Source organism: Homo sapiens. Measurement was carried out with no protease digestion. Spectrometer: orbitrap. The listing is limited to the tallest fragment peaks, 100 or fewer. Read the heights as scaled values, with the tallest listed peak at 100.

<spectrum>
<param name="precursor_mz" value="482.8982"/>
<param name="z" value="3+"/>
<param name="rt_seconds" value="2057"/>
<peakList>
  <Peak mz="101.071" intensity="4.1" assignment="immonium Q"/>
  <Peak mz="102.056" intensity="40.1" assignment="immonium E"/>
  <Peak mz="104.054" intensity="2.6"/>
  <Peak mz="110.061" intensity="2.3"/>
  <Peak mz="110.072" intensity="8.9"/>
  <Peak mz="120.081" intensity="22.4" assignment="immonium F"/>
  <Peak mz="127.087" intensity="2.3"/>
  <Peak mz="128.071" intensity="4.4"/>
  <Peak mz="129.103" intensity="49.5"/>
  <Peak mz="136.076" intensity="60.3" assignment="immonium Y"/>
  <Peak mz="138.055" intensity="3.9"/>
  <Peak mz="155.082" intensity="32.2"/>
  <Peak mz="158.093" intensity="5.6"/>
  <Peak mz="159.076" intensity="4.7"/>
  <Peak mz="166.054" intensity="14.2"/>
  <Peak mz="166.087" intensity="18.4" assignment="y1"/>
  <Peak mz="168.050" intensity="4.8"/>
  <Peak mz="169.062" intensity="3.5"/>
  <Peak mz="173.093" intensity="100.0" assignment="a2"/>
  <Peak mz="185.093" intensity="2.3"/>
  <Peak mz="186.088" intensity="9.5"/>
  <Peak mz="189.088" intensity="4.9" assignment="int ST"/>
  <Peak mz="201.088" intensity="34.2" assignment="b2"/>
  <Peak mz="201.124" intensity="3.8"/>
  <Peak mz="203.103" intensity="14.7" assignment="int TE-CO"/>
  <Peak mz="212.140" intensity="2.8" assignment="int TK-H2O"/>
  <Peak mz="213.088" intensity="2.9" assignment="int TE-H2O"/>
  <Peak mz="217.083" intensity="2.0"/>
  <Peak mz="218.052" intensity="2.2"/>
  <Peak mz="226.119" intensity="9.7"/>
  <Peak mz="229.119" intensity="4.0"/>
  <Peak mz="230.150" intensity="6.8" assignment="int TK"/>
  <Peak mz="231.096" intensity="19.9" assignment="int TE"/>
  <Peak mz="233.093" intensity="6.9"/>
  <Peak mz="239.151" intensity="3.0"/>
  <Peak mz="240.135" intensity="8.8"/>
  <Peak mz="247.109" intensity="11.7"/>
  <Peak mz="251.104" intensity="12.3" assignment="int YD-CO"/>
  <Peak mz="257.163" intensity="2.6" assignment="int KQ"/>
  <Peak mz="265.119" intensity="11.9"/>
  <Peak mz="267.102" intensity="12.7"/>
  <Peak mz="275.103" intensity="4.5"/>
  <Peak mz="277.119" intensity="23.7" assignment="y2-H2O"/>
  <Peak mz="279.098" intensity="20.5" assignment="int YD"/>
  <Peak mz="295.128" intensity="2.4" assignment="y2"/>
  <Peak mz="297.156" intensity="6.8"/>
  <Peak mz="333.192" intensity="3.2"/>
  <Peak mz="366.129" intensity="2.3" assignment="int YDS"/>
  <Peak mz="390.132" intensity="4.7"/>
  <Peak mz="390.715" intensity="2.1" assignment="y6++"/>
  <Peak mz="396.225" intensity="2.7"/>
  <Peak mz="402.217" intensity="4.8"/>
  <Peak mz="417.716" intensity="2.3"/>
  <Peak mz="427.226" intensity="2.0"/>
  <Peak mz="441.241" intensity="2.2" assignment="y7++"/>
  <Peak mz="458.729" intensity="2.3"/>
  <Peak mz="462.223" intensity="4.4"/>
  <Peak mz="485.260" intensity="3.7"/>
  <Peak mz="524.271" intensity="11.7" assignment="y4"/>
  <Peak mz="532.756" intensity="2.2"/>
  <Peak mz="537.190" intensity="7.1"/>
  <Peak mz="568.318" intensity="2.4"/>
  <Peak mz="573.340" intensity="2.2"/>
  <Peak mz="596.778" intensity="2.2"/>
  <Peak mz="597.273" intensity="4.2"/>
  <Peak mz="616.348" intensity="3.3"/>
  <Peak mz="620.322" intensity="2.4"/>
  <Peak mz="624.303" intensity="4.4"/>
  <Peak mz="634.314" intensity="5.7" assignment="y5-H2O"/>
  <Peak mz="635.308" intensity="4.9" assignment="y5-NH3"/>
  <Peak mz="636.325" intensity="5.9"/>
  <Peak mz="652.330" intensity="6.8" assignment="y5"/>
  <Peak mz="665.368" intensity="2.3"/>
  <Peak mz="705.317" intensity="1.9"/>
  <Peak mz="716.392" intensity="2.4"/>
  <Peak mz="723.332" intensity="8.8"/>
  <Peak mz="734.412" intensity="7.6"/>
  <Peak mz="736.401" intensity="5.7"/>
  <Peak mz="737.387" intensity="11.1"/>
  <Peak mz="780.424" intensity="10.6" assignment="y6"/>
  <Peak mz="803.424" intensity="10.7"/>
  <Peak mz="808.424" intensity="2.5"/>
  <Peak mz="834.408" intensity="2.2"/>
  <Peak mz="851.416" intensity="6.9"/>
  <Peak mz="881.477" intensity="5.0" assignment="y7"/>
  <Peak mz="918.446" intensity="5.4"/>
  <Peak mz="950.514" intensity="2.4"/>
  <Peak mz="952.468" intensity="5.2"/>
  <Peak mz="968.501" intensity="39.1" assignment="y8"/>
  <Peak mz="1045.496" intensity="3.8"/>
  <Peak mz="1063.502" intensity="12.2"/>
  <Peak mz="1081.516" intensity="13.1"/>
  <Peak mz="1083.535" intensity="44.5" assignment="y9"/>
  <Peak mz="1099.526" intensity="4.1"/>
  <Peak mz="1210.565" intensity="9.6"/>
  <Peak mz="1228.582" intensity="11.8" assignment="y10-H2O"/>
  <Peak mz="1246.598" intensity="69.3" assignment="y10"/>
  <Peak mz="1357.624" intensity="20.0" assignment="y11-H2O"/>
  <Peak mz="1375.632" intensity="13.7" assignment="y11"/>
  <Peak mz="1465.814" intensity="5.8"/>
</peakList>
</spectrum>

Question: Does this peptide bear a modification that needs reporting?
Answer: No, none to report.

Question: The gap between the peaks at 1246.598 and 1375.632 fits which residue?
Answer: The distance between the peaks is 129.034, which fits the residue mass of glutamate (E), 129.043.

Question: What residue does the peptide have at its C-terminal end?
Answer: The residue is phenylalanine (F).

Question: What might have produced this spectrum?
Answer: {"AEYDSTKQKTEF": "99%"}